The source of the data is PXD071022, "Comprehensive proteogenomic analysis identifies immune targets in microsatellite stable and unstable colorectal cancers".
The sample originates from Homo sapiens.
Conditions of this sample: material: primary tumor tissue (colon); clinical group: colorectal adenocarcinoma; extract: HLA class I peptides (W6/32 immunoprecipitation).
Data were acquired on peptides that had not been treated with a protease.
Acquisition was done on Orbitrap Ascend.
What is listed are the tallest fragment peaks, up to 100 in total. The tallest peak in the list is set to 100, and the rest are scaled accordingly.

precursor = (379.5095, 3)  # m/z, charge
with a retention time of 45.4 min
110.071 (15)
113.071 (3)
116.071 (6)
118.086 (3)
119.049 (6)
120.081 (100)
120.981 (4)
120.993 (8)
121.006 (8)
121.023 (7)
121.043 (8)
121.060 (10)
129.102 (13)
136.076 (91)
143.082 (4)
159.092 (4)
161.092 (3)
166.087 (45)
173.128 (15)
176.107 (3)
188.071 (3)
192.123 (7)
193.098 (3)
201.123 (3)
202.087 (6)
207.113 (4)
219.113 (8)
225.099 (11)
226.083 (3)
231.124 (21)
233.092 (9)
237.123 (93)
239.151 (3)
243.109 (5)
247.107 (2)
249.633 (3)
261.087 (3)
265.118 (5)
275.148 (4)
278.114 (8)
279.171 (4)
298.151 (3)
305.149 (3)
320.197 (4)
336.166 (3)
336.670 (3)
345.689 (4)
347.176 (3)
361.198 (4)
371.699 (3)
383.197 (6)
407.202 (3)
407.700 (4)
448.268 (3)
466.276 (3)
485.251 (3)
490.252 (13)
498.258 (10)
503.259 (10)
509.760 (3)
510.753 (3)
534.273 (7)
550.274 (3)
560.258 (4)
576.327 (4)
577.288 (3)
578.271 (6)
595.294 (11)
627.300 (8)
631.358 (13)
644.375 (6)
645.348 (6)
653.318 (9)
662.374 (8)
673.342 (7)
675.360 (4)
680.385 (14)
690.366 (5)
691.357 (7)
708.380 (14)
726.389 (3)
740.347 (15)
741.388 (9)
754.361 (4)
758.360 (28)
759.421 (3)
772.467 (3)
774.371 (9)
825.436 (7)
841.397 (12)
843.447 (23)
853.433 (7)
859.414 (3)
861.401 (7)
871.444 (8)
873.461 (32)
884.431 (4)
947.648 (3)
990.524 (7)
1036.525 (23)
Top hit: STSSFEHRW
Match probability: 0.99
Precursor error: +1.8 ppm | Cleavages seen: 5 of 8 | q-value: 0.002 | Taxon: Homo sapiens | Stretches of unproven order: S1-S3, R8-W9
Assignments: 120.081 = immonium F, 110.071 = immonium H, 498.258 = y3, 774.371 = y5, 627.300 = y4, 861.401 = y6, 159.092 = immonium W, 361.198 = y2, 161.092 = a2, 305.149 = y4-H2O^2+, 249.633 = y3^2+